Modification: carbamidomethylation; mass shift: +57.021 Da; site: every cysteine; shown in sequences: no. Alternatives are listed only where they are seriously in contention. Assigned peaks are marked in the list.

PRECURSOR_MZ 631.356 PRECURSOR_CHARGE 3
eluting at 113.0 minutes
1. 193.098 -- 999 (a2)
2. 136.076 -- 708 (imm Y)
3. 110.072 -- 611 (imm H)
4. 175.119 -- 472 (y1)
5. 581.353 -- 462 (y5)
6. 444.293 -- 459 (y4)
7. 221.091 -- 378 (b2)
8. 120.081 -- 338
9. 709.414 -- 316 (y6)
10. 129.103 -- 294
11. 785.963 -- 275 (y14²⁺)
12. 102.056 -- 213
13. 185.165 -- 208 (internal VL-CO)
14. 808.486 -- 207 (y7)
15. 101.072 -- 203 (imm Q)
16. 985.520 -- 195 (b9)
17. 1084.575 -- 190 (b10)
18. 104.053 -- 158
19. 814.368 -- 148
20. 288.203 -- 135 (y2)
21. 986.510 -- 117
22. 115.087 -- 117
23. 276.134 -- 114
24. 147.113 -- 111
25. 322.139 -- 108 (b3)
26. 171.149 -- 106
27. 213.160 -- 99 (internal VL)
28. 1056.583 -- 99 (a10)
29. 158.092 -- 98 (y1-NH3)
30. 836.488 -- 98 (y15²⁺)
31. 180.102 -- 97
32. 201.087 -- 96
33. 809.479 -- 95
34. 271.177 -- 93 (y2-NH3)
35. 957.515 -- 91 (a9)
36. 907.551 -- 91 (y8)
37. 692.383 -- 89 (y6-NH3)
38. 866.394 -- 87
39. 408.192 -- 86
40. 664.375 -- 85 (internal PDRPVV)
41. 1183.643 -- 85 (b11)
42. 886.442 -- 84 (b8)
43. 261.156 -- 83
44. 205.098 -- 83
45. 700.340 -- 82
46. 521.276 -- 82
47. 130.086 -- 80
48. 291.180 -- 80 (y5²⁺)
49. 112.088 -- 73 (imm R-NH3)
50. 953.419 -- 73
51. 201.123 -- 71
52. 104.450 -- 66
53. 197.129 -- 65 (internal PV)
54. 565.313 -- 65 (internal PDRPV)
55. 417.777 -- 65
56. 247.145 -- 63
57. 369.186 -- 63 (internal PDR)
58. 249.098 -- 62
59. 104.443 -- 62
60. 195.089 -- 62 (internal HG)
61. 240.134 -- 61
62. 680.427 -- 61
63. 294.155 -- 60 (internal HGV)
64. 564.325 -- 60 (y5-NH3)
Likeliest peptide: GYTPDRPVVVVQHGVLR (0.99)
Modified residues: none; Formula: C85H138N26O23; Calculated mass: 1891.0428 Da; Bond coverage: 10 of 16; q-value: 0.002; From protein: Alpha/beta hydrolase family protein (L490_4423, A0ABR4RLC7); Species: Bordetella bronchiseptica; Observed mass: 1891.046 Da; Specificity: one end was not made by the enzyme; Stretches of unproven order: G1-Y2, P4-V8, G14-V15

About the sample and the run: The sample under study is from Bordetella bronchiseptica. Sample details: material: cells; medium: Stainer-Scholte medium. Digested with trypsin. Spectra from Q Exactive.